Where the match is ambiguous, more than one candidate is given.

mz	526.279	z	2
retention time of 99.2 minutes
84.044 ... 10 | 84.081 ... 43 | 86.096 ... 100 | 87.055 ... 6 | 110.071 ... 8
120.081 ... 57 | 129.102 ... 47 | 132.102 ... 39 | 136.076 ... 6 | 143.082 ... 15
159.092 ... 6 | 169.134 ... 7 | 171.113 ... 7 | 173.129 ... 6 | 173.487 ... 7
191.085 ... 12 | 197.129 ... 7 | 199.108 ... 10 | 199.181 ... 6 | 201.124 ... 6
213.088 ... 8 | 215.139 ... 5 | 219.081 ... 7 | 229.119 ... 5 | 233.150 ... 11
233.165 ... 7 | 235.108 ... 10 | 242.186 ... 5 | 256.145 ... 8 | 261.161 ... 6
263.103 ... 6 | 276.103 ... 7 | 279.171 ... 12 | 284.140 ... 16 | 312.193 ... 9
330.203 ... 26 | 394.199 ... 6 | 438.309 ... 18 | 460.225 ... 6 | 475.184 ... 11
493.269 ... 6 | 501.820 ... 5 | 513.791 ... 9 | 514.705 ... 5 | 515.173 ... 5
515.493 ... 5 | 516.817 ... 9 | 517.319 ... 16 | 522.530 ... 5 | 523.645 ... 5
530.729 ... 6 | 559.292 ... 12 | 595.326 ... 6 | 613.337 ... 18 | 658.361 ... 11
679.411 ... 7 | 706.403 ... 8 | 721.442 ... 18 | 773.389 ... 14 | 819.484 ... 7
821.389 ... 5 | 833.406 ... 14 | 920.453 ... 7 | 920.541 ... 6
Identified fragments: {"imm Q-NH3": 84.044, "imm L/I": 86.096, "imm F": 120.081, "y1": 132.102, "y2-H2O": 261.161, "y2": 279.171, "y3": 394.199, "b4": 460.225, "y4": 493.269, "b5": 559.292, "b6": 658.361, "b7": 773.389, "b8": 920.453}
Top candidate: ALM(+15.99)QVVDFL
Confidence: 99%
PTMs: oxidation on M3
Elemental formula: C48H78N10O14S
Theoretical neutral mass: 1050.5420 Da
Bonds covered: 5 of 8
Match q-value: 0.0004
Protein: NIF3-like protein 1 (NIF3L1, Q9GZT8)
Organism: Homo sapiens
Observed mass: 1050.543 Da
Order taken from the database: A1-Q4
Further peaks fit a co-eluting peptide: KLPVPWPTL/2 at m/z 525.82, with y2 233.150, b2 242.186, y3 330.203, b4 438.309, y5 613.337, b6 721.442

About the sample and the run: The sample derives from Homo sapiens. Conditions of this sample: run type: fraction series; strain: SK-N-MC expressing HLA-A*02:01; material: cells; health: Ewing sarcoma; treatment: interferon gamma; dose: 100 IU/mL; time: 24 h; extract: HLA class I peptides (bb7.2 immunoprecipitation); fraction: 6. No protease step here; the peptides were measured undigested. Which instrument and fragmentation? Orbitrap Fusion and HCD.